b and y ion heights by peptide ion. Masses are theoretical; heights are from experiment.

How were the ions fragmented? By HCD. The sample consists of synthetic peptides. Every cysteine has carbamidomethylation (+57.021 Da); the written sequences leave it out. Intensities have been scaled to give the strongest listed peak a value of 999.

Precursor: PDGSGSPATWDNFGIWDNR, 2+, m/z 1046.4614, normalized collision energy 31
175.1190	195	y1
213.0870	222	b2
270.1085	236	b3
289.1619	999	y2
357.1405	258	b4
404.1888	344	y3
501.1940	479	b6
590.2681	732	y4
760.3737	516	y6
796.3680	437	y13²⁺
907.4421	219	y7
1021.4850	608	y8
1071.4377	188	b11
1136.5120	582	y9
1322.5913	473	y10
1423.6389	401	y11
1591.7288	919	y13

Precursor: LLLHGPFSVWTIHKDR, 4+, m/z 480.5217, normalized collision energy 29
175.1190	419	y1
227.1754	522	b2
278.1535	211	y4²⁺
290.1459	56	y2
334.6956	82	y5²⁺
385.2194	153	y6²⁺
418.2408	190	y3
478.2591	663	y7²⁺
527.2758	999	y13³⁺
527.7933	177	y8²⁺
534.3398	80	b5
555.2997	468	y4
564.9705	638	y14³⁺
571.3093	494	y9²⁺
602.6652	557	y15³⁺
644.8435	124	y10²⁺
668.3839	295	y5
693.3699	186	y11²⁺
721.8806	821	y12²⁺
769.4315	240	y6
790.4100	169	y13²⁺
865.4930	84	b8
955.5108	197	y7

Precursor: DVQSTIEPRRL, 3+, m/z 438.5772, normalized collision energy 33
132.1019	429	y1
215.1026	127	b2
271.1821	363	y4²⁺
288.2030	25	y2
335.7034	75	y5²⁺
343.1612	32	b3
392.2454	102	y6²⁺
442.7693	147	y7²⁺
486.2853	812	y8²⁺
550.3146	999	y9²⁺
591.8149	69	b10²⁺
670.3995	24	y5
884.5312	12	y7